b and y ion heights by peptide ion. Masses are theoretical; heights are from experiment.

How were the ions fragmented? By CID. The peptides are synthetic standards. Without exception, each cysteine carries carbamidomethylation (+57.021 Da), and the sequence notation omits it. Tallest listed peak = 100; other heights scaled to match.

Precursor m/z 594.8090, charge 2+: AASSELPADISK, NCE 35
{230.114, 2} <b3>,
{234.145, 9} <y2>,
{315.676, 1} <y6(2+)>,
{317.146, 1} <b4>,
{347.229, 5} <y3>,
{372.219, 1} <y7(2+)>,
{436.740, 2} <y8(2+)>,
{446.188, 19} <b5>,
{462.256, 3} <y4>,
{480.256, 4} <y9(2+)>,
{523.772, 42} <y10(2+)>,
{533.293, 2} <y5>,
{559.272, 50} <b6>,
{559.290, 50} <y11(2+)>,
{630.346, 100} <y6>,
{656.325, 1} <b7>,
{727.362, 2} <b8>,
{743.430, 54} <y7>,
{842.389, 5} <b9>,
{872.472, 15} <y8>,
{955.473, 17} <b10>,
{959.504, 13} <y9>,
{1042.505, 3} <b11>,
{1046.536, 14} <y10>,
{1117.573, 1} <y11>

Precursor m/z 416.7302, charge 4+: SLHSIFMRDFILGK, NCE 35
{147.113, 3} <y1>,
{159.113, 4} <y3(2+)>,
{201.123, 8} <b2>,
{204.134, 12} <y2>,
{213.111, 1} <b4(2+)>,
{215.655, 2} <y4(2+)>,
{269.653, 8} <b5(2+)>,
{283.504, 1} <y7(3+)>,
{289.189, 3} <y5(2+)>,
{317.218, 73} <y3>,
{324.841, 2} <b8(3+)>,
{327.185, 2} <y8(3+)>,
{338.182, 2} <b3>,
{343.187, 5} <b6(2+)>,
{363.183, 3} <b9(3+)>,
{376.207, 24} <y9(3+)>,
{408.707, 28} <b7(2+)>,
{412.206, 1} <b10(3+)>,
{424.753, 3} <y7(2+)>,
{425.214, 3} <b4>,
{430.302, 4} <y4>,
{449.901, 2} <b11(3+)>,
{488.599, 23} <y12(3+)>,
{490.273, 45} <y8(2+)>,
{526.294, 9} <y13(3+)>,
{538.298, 5} <b5>,
{544.271, 13} <b9(2+)>,
{563.807, 66} <y9(2+)>,
{577.371, 3} <y5>,
{617.805, 100} <b10(2+)>,
{620.350, 3} <y10(2+)>,
{663.866, 1} <y11(2+)>,
{674.348, 24} <b11(2+)>,
{685.367, 1} <b6>,
{692.398, 1} <y6>,
{732.395, 1} <y12(2+)>,
{816.407, 1} <b7>,
{1087.535, 1} <b9>,
{1234.604, 1} <b10>

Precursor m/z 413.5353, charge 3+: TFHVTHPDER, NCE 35
{152.584, 1} <y2(2+)>,
{175.119, 3} <y1>,
{210.098, 1} <y3(2+)>,
{243.129, 1} <b4(2+)>,
{249.123, 12} <b2>,
{258.624, 49} <y4(2+)>,
{304.162, 27} <y2>,
{327.154, 4} <y5(2+)>,
{362.182, 15} <b6(2+)>,
{377.678, 6} <y6(2+)>,
{386.182, 8} <b3>,
{419.188, 4} <y3>,
{427.212, 17} <y7(2+)>,
{468.222, 15} <b8(2+)>,
{485.251, 2} <b4>,
{495.741, 100} <y8(2+)>,
{516.241, 20} <y4>,
{532.743, 3} <b9(2+)>,
{569.275, 5} <y9(2+)>,
{586.298, 1} <b5>,
{653.300, 1} <y5>,
{723.357, 7} <b6>,
{754.348, 7} <y6>,
{853.416, 1} <y7>

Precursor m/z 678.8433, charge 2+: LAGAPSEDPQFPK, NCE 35
{242.150, 9} <b3>,
{244.166, 5} <y2>,
{313.187, 17} <b4>,
{366.190, 1} <y6(2+)>,
{391.234, 1} <y3>,
{410.240, 1} <b5>,
{430.711, 1} <y7(2+)>,
{474.227, 1} <y8(2+)>,
{497.272, 1} <b6>,
{519.293, 1} <y4>,
{522.753, 38} <y9(2+)>,
{558.272, 4} <y10(2+)>,
{586.783, 6} <y11(2+)>,
{616.345, 17} <y5>,
{622.301, 3} <y12(2+)>,
{626.314, 2} <b7>,
{731.372, 5} <y6>,
{741.341, 9} <b8>,
{838.394, 1} <b9>,
{860.415, 3} <y7>,
{947.447, 4} <y8>,
{966.453, 2} <b10>,
{1044.500, 100} <y9>,
{1113.521, 9} <b11>,
{1115.537, 1} <y10>,
{1172.558, 4} <y11>,
{1210.574, 1} <b12>,
{1243.595, 1} <y12>

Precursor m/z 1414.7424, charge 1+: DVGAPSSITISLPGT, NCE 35
{440.214, 1} <b5>,
{474.256, 1} <y5>,
{527.246, 1} <b6>,
{587.340, 1} <y6>,
{614.278, 2} <b7>,
{688.388, 2} <y7>,
{727.362, 9} <b8>,
{801.472, 1} <y8>,
{828.410, 5} <b9>,
{888.504, 1} <y9>,
{941.494, 29} <b10>,
{975.536, 2} <y10>,
{1028.526, 11} <b11>,
{1072.589, 27} <y11>,
{1141.610, 100} <b12>,
{1143.626, 4} <y12>,
{1200.647, 8} <y13>,
{1238.663, 3} <b13>,
{1295.684, 13} <b14>,
{1299.715, 2} <y14>

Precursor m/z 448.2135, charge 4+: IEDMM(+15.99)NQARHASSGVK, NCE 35
{147.113, 1} <y1>,
{152.105, 1} <y3(2+)>,
{229.126, 1} <y7(3+)>,
{239.137, 1} <y5(2+)>,
{243.134, 7} <b2>,
{246.181, 1} <y2>,
{274.656, 1} <y6(2+)>,
{281.159, 1} <y8(3+)>,
{303.203, 1} <y3>,
{343.185, 1} <y7(2+)>,
{347.525, 1} <y10(3+)>,
{358.161, 1} <b3>,
{385.539, 1} <y11(3+)>,
{390.235, 1} <y4>,
{414.850, 1} <b10(3+)>,
{421.236, 1} <y8(2+)>,
{434.551, 2} <y12(3+)>,
{438.529, 2} <b11(3+)>,
{456.754, 4} <y9(2+)>,
{467.540, 1} <b12(3+)>,
{477.267, 1} <y5>,
{478.231, 9} <y13(3+)>,
{489.201, 1} <b4>,
{496.550, 1} <b13(3+)>,
{516.573, 100} <y14(3+)>,
{520.783, 1} <y10(2+)>,
{548.304, 2} <y6>,
{548.580, 2} <b15(3+)>,
{559.587, 52} <y15(3+)>,
{577.805, 2} <y11(2+)>,
{621.771, 2} <b10(2+)>,
{636.237, 1} <b5>,
{651.323, 2} <y12(2+)>,
{657.290, 1} <b11(2+)>,
{685.363, 1} <y7>,
{716.843, 1} <y13(2+)>,
{744.322, 1} <b13(2+)>,
{750.280, 1} <b6>,
{772.833, 2} <b14(2+)>,
{1105.476, 1} <b9>

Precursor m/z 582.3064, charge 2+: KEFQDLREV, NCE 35
{247.129, 1} <y2>,
{258.145, 4} <b2>,
{267.140, 1} <b4(2+)>,
{316.174, 1} <y5(2+)>,
{380.203, 1} <y6(2+)>,
{381.195, 1} <b6(2+)>,
{403.230, 10} <y3>,
{405.213, 5} <b3>,
{453.738, 3} <y7(2+)>,
{459.246, 10} <b7(2+)>,
{516.314, 100} <y4>,
{518.259, 3} <y8(2+)>,
{523.767, 16} <b8(2+)>,
{533.272, 47} <b4>,
{631.341, 27} <y5>,
{648.299, 59} <b5>,
{759.400, 15} <y6>,
{761.383, 3} <b6>,
{906.468, 54} <y7>,
{917.484, 3} <b7>,
{1035.510, 45} <y8>,
{1046.526, 1} <b8>

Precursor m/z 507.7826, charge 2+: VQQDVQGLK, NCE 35
{147.113, 1} <y1>,
{223.142, 1} <y4(2+)>,
{228.134, 28} <b2>,
{260.197, 1} <y2>,
{317.218, 8} <y3>,
{330.190, 1} <y6(2+)>,
{356.193, 5} <b3>,
{394.219, 1} <y7(2+)>,
{445.277, 6} <y4>,
{458.248, 17} <y8(2+)>,
{471.220, 3} <b4>,
{544.345, 4} <y5>,
{570.288, 3} <b5>,
{659.372, 18} <y6>,
{698.347, 3} <b6>,
{755.368, 1} <b7>,
{787.431, 100} <y7>,
{868.452, 8} <b8>,
{915.489, 1} <y8>